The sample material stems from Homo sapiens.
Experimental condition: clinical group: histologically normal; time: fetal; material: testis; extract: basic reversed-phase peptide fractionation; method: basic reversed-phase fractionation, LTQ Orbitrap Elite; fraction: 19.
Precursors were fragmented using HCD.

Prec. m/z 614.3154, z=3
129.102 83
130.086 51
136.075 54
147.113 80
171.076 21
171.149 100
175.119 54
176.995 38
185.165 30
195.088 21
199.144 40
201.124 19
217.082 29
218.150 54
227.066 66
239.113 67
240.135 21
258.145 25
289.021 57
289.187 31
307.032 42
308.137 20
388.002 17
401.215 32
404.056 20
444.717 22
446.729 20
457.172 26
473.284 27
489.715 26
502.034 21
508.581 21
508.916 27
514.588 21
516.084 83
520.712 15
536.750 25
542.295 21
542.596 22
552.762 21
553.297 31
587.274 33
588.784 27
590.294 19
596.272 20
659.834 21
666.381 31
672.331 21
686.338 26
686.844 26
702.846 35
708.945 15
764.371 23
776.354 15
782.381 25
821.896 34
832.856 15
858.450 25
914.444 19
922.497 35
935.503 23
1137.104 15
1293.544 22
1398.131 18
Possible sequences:
1. VVTHSSGNHGQALTYAAK, very high
Mods: none
Elemental formula: C79H125N25O26
Calculated mass: 1839.9228 Da
Mass error: +0.9 ppm
Bonds covered: 11 of 17
From protein: Serine racemase (SRR, Q9GZT4)
Protein's organism: Homo sapiens
Measured neutral mass: 1839.924 Da
Matched peaks: 147.113 = y1, 218.150 = y2, 289.187 = y3, 553.297 = y5, 666.381 = y6, 922.497 = y9, 702.846 = y14++, 514.588 = y15+++, 821.896 = y16++, 199.144 = b2, 782.381 = b8, 552.762 = b11++, 129.102 = y1-H2O, 130.086 = y1-NH3, 201.124 = y2-NH3, 764.371 = b8-H2O, 686.338 = b14-H2O++, 171.149 = a2, 136.075 = immonium Y, 686.844 = b14-H2O++ 13C